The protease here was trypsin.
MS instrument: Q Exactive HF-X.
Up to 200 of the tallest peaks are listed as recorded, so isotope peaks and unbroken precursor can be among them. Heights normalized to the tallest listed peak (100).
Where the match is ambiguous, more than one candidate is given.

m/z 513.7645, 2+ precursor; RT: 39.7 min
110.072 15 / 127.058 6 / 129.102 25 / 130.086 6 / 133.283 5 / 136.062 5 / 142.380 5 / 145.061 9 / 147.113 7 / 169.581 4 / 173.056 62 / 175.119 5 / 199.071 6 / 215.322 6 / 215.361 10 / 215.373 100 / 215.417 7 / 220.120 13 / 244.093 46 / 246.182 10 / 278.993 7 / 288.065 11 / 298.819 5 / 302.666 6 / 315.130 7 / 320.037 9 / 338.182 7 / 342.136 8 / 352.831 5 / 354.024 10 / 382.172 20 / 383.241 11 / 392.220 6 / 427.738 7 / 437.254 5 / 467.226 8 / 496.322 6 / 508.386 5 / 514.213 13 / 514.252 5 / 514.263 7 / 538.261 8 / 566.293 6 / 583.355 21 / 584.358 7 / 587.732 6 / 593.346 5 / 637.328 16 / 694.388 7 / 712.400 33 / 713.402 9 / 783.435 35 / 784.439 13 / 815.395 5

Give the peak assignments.
110.072 -> imm. H, 129.102 -> y_1-18, 130.086 -> y_1-17, 145.061 -> a_2, 147.113 -> y_1, 173.056 -> b_2, 244.093 -> b_3, 246.182 -> y_2, 315.130 -> b_4, 338.182 -> int SLH, 382.172 -> b_8-18(2+), 383.241 -> y_3, 392.220 -> y_7(2+), 427.738 -> y_8(2+), 437.254 -> int SLHV, 467.226 -> int ESLH, 496.322 -> y_4, 583.355 -> y_5, 584.358 -> y_5 isotope, 694.388 -> y_6-18, 712.400 -> y_6, 713.402 -> y_6 isotope, 783.435 -> y_7, 784.439 -> y_7 isotope

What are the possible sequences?
1) DGAAESLHVK | firm

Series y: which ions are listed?
y1, y2, y3, y4, y5, y6, y7 and y8.

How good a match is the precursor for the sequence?
The error is +0.3 ppm, given a calculated m/z of 513.7644.

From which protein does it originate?
Fructose-bisphosphate aldolase 8, cytosolic (FBA8, Q9LF98), residues 345 to 354 (other genes whose proteins hold it: 3).

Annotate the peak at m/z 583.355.
The peak at m/z 583.355 belongs to y_5, i.e. the last 5 residues (SLHVK), charge 1+.